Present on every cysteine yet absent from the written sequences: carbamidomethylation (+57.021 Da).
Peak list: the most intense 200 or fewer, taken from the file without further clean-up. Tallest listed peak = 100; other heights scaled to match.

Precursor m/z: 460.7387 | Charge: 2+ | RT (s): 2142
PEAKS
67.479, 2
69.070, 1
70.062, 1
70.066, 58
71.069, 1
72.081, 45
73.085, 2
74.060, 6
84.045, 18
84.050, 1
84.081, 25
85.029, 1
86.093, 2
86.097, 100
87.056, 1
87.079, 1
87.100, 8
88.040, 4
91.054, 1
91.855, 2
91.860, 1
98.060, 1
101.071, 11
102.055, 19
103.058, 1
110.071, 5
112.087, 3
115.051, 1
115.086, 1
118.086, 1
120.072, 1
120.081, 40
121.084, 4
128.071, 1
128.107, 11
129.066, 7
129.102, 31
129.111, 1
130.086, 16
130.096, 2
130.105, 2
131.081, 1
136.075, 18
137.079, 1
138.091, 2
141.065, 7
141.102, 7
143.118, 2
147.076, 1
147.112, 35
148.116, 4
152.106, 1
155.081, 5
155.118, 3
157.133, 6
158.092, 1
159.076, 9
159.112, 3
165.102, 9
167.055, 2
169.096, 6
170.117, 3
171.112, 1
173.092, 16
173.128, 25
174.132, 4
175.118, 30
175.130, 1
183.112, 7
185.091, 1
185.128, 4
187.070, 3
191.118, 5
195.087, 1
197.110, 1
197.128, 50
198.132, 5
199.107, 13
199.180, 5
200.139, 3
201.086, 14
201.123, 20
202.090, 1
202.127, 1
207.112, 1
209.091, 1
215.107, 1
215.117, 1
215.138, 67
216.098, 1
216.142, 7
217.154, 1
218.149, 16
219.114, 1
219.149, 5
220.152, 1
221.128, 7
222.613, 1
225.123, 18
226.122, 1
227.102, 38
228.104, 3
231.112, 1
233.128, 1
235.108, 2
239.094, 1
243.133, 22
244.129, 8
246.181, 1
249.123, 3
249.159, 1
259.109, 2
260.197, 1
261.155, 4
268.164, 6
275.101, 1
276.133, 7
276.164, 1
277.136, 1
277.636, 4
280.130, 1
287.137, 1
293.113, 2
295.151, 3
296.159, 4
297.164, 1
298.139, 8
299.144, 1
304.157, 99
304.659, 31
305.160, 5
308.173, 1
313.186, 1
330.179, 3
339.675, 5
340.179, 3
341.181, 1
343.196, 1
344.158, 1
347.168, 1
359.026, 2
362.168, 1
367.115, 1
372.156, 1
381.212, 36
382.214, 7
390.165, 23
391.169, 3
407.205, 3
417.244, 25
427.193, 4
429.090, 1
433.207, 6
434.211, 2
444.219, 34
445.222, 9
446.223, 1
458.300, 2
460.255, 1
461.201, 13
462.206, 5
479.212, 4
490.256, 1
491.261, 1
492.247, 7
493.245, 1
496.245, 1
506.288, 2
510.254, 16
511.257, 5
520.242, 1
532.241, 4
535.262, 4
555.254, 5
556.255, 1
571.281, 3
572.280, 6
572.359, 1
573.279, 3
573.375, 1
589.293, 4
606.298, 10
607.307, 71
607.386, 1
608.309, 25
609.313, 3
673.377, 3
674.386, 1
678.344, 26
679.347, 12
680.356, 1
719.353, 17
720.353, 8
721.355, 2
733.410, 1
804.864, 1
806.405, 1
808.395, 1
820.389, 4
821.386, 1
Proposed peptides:
1. ELAPEYAK (99%)
PTMs: none
Error: -2.4 ppm
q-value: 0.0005
Taxon: Saccharomyces cerevisiae
Neutral mass: 919.463 Da
Order not shown by the fragments: E1-L2
Peak annotations: 70.066 Imm-P, 71.069 Imm-P isotope, 84.045 Imm-E-H2O, 84.081 Imm-K-NH3, 86.097 Imm-L/I, 87.100 Imm-L/I isotope, 102.055 a1+, 103.058 a1+ isotope, 129.102 y1-H2O+, 130.086 y1-NH3+, 136.075 Imm-Y, 137.079 Imm-Y isotope, 141.102 internal-AP-CO, 147.112 y1+, 148.116 y1+ isotope, 157.133 internal-LA-CO, 169.096 internal-AP, 185.128 internal-LA, 199.107 internal-PE-CO, 200.139 y2-H2O+, 201.123 y2-NH3+, 202.127 y2-NH3+ isotope, 207.112 internal-YA-CO, 209.091 internal-PE-H2O, 215.138 a2+, 216.142 a2+ isotope, 218.149 y2+, 225.123 b2-H2O+, 227.102 internal-PE, 228.104 internal-PE isotope, 235.108 internal-YA, 243.133 b2+, 275.101 internal-EY-H2O, 280.130 internal-APE-H2O, 293.113 internal-EY, 295.151 y5-H2O++, 296.159 b3-H2O+, 297.164 b3-H2O+ isotope, 298.139 internal-APE, 299.144 internal-APE isotope, 304.157 y5++, 304.659 y5++ isotope, 305.160 y5++ 2nd isotope, 339.675 y6++, 340.179 y6++ isotope, 372.156 internal-PEY-H2O, 381.212 y3+, 382.214 y3+ isotope, 390.165 internal-PEY, 391.169 internal-PEY isotope, 461.201 internal-APEY, 462.206 internal-APEY isotope, 492.247 y4-H2O+, 510.254 y4+, 511.257 y4+ isotope, 589.293 y5-H2O+, 607.307 y5+, 608.309 y5+ isotope, 609.313 y5+ 2nd isotope, 678.344 y6+, 679.347 y6+ isotope, 680.356 y6+ 2nd isotope

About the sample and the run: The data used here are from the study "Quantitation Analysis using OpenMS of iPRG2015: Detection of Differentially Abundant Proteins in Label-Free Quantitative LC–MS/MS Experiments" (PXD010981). organism=Saccharomyces cerevisiae. Recorded for this sample: strain: S288c (ATCC 204508); material: tryptic digest of whole cells with spiked-in protein digests; spike-in mixture: sample 1. Digested with trypsin. Precursors were fragmented using HCD; instrument: Q Exactive.